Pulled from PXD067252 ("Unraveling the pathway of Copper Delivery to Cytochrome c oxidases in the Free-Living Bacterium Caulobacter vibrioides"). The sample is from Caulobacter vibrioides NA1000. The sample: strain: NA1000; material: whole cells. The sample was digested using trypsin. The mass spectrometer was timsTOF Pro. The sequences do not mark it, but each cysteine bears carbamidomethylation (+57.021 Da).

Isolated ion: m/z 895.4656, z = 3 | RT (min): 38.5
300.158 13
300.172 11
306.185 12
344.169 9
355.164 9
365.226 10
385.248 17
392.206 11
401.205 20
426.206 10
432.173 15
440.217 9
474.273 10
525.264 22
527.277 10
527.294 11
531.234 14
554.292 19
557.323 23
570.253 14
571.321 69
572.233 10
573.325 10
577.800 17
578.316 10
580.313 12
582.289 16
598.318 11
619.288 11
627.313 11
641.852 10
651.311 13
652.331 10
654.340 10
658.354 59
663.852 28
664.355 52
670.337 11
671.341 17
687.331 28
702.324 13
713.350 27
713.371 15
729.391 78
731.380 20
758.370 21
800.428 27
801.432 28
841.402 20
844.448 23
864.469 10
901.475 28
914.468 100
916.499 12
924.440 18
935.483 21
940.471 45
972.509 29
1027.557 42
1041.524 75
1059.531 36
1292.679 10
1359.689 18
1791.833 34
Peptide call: VSTQDGVATVTLADPTTLNAASPEVAR
How sure: highly likely, 90%
PTMs: none
Error: +3.2 ppm
Matched intensity: 55%
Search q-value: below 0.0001
Source protein: Enoyl-CoA hydratase (CCNA_01927, A0A0H3C7R8)
Protein's organism: Caulobacter vibrioides
Precursor neutral mass: 2683.375 Da
Stretches of unproven order: V1-V7, T9-T11, L12-D14, P15-T17, E24-R27
Peak annotations: 474.273 is y4, 571.321 is y5, 658.354 is y6, 729.391 is y7, 800.428 is y8, 914.468 is y9, 1027.557 is y10, 663.852 is y13^2, 687.331 is b7, 758.370 is b8, 1059.531 is b11, 554.292 is y5-NH3, 392.206 is y8-NH3^2, 570.253 is b6-H2O, 841.402 is b9-H2O, 940.471 is b10-H2O, 1041.524 is b11-H2O, 300.158 is LAD internal, 385.248 is VTLA internal, 401.205 is TLAD internal, 432.173 is STQD internal, 598.318 is PTTLNA internal, 801.432 is y8+i